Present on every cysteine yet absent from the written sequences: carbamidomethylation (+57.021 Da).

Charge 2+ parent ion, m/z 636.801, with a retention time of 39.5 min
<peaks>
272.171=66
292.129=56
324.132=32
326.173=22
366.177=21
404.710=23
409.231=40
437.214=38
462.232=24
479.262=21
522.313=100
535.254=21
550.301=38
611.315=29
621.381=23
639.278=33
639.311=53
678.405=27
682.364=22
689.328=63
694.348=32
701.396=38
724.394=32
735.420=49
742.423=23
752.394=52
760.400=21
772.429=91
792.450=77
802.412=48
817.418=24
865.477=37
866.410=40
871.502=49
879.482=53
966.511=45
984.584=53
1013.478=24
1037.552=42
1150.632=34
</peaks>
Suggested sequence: TGTFLGSM(+15.99)WEK
Posterior probability: 0.90
Also possible: none found
Mods: oxidation on M8; Molecular formula: C57H85N13O18S; Bonds covered: 3 of 10; Measured neutral mass: 1271.587 Da
Ion assignments:
y3 462.23
y6-CH4SO 689.33
y7-CH4SO 802.41
y7 866.41
y8 1013.48

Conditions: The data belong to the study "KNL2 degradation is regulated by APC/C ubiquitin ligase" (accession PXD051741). Material from Arabidopsis thaliana was analysed. The digestion used trypsin. These spectra were measured on maXis.